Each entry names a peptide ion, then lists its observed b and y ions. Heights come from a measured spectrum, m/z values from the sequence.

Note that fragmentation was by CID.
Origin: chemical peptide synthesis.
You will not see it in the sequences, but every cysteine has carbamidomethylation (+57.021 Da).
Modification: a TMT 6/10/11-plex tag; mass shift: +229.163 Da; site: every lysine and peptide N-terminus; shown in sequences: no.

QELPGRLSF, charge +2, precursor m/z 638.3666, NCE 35
253.118: 60 [y2]
358.229: 280 [b1]
366.202: 10 [y3]
455.769: 549 [b6++]
459.756: 130 [y8++]
487.271: 859 [b2]
512.311: 160 [b7++]
522.303: 30 [y4]
555.827: 450 [b8++]
579.325: 60 [y5]
600.355: 999 [b3]
676.378: 669 [y6]
697.408: 30 [b4]
754.430: 110 [b5]
789.462: 699 [y7]
918.504: 390 [y8]

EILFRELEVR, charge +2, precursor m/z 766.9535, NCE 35
274.187: 500 [y2]
359.213: 100 [b1]
403.230: 10 [y3]
444.779: 30 [b5++]
472.297: 60 [b2]
509.300: 20 [b6++]
516.314: 150 [y4]
565.842: 20 [b7++]
585.381: 70 [b3]
587.851: 370 [y9++]
630.363: 110 [b8++]
645.357: 80 [y5]
679.898: 160 [b9++]
732.449: 70 [b4]
801.458: 20 [y6]
888.550: 70 [b5]
948.526: 30 [y7]
1017.593: 150 [b6]
1061.610: 50 [y8]
1130.677: 60 [b7]
1174.694: 80 [y9]
1259.720: 999 [b8]
1358.788: 180 [b9]

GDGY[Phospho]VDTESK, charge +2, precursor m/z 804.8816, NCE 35
287.192: 60 [b1]
376.276: 290 [y1]
402.219: 689 [b2]
454.250: 20 [y6++]
459.240: 50 [b3]
463.308: 360 [y2]
592.350: 120 [y3]
604.276: 30 [y8++]
661.789: 60 [y9++]
693.398: 999 [y4]
702.270: 180 [b4]
808.425: 20 [y5]
907.493: 100 [y6]
916.365: 759 [b6]
1017.413: 30 [b7]
1146.455: 170 [b8]
1150.523: 40 [y7]
1207.545: 509 [y8]
1233.487: 50 [b9]
1322.571: 30 [y9]

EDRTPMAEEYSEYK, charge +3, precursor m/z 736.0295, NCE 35
315.674: 117 [b3++]
359.213: 150 [b1]
366.198: 67 [b4++]
376.276: 516 [y1]
378.210: 17 [y4++]
459.742: 17 [y5++]
474.240: 466 [b2]
480.245: 100 [b6++]
515.763: 133 [b7++]
539.339: 999 [y2]
580.284: 516 [b8++]
588.785: 117 [y7++]
624.303: 50 [y8++]
644.806: 916 [b9++]
668.382: 450 [y3]
689.824: 50 [y9++]
726.337: 316 [b10++]
755.414: 932 [y4]
769.853: 366 [b11++]
788.874: 33 [y11++]
834.375: 882 [b12++]
866.924: 350 [y12++]
915.906: 250 [b13++]
918.477: 599 [y5]
924.438: 383 [y13++]
959.482: 50 [b6]
1030.519: 117 [b7]
1047.520: 283 [y6]
1159.562: 83 [b8]
1176.562: 67 [y7]
1247.599: 50 [y8]
1288.604: 117 [b9]
1451.667: 33 [b10]
1475.693: 67 [y10]
1576.740: 33 [y11]
1667.742: 33 [b12]

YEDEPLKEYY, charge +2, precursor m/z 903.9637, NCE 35
393.234: 80 [b1]
521.295: 10 [y6++]
522.276: 140 [b2]
637.303: 999 [b3]
667.374: 280 [b7++]
731.895: 519 [b8++]
766.346: 310 [b4]
813.427: 500 [b9++]
831.445: 100 [y4]
863.398: 20 [b5]
944.529: 30 [y5]
976.482: 60 [b6]
1041.582: 480 [y6]
1170.624: 619 [y7]
1285.651: 130 [y8]
1414.694: 90 [y9]

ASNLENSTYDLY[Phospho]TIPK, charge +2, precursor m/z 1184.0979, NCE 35
376.276: 50 [y1]
388.239: 20 [b2]
473.328: 999 [y2]
502.282: 60 [b3]
586.413: 70 [y3]
615.366: 70 [b4]
687.460: 80 [y4]
744.409: 190 [b5]
858.452: 160 [b6]
876.918: 20 [y12++]
930.490: 110 [y5]
945.484: 110 [b7]
1043.574: 330 [y6]
1046.532: 110 [b8]
1158.601: 170 [y7]
1209.595: 90 [b9]
1321.664: 70 [y8]
1324.622: 480 [b10]
1422.712: 40 [y9]
1437.706: 140 [b11]
1509.744: 70 [y10]
1623.787: 70 [y11]
1680.736: 90 [b12]
1752.829: 20 [y12]
1781.783: 50 [b13]
1865.914: 20 [y13]
1894.867: 270 [b14]
1991.920: 10 [b15]

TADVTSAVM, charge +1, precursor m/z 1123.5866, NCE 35
402.255: 30 [b2]
517.282: 310 [b3]
616.350: 140 [b4]
717.398: 140 [b5]
804.430: 180 [b6]
875.467: 549 [b7]
974.536: 999 [b8]

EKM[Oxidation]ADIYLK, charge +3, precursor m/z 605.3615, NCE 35
359.213: 94 [b1]
376.276: 177 [y1]
432.257: 21 [b3++]
467.775: 62 [b4++]
476.289: 42 [y6++]
489.360: 239 [y2]
525.289: 999 [b5++]
549.807: 187 [y7++]
581.831: 219 [b6++]
652.423: 312 [y3]
663.362: 146 [b7++]
719.904: 73 [b8++]
728.436: 83 [y8++]
765.507: 916 [y4]
863.506: 10 [b3]
880.534: 73 [y5]
951.571: 31 [y6]

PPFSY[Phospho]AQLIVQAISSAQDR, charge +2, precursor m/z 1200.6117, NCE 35
418.204: 30 [y3]
488.246: 20 [y9++]
489.242: 160 [y4]
537.781: 30 [y10++]
571.344: 300 [b3]
576.274: 110 [y5]
594.323: 10 [y11++]
658.376: 150 [b4]
663.306: 589 [y6]
714.894: 90 [y13++]
750.412: 40 [y14++]
776.390: 300 [y7]
847.427: 769 [y8]
901.406: 100 [b5]
915.443: 60 [y16++]
972.443: 250 [b6]
975.485: 729 [y9]
988.977: 70 [y17++]
1037.504: 120 [y18++]
1074.554: 999 [y10]
1100.502: 639 [b7]
1187.638: 460 [y11]
1213.586: 519 [b8]
1300.722: 370 [y12]
1326.670: 829 [b9]
1425.738: 699 [b10]
1428.781: 210 [y13]
1499.818: 200 [y14]
1553.797: 589 [b11]
1624.834: 240 [b12]
1737.918: 400 [b13]
1742.847: 90 [y15]
1824.950: 40 [b14]
1829.879: 260 [y16]
1911.982: 40 [b15]
1976.948: 50 [y17]
1983.019: 30 [b16]

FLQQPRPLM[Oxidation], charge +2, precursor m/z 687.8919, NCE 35
377.239: 250 [b1]
490.323: 250 [b2]
500.301: 749 [b6++]
605.369: 999 [b8++]
618.381: 250 [b3]
629.344: 250 [y5]
746.440: 500 [b4]
998.545: 250 [y8]